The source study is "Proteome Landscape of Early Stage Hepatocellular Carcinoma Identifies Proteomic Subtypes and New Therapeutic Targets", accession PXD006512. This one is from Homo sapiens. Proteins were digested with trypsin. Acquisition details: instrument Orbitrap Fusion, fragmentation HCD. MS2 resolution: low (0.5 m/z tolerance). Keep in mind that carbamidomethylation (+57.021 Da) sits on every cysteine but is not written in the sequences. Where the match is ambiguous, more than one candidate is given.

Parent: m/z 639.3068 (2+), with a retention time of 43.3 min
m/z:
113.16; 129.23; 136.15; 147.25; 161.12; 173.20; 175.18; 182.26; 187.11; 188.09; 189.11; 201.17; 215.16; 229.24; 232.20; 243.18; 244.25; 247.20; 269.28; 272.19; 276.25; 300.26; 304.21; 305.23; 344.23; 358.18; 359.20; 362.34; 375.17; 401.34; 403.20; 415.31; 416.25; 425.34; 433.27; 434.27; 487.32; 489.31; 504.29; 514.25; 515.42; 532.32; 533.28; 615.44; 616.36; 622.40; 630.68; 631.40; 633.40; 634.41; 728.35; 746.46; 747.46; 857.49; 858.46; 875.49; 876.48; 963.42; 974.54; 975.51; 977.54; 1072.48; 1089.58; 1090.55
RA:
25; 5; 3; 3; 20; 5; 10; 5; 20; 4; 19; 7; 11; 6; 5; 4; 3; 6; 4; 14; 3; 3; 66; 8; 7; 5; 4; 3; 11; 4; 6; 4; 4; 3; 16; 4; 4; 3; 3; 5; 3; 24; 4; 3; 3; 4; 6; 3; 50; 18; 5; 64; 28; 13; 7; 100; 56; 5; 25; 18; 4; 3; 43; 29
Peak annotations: 875.49 -> b7, 304.21 -> y2, 746.46 -> b6, 876.48 -> b7 iso1, 747.46 -> b6 iso1, 974.54 -> b8, 532.32 -> y4, 975.51 -> b8 iso1, 857.49 -> b7-H2O, 175.18 -> y1, 229.24 -> b2-H2O, 403.20 -> y3, 247.20 -> b2, 728.35 -> b6-H2O, 514.25 -> y4-H2O, 358.18 -> b3-H2O, 533.28 -> y4 iso1, 489.31 -> b4
Candidate sequences:
#1 M[+15.9949]VELEQEVER: tentative
#2 DALTDLTGDAER as its M+1 isotope: doubtful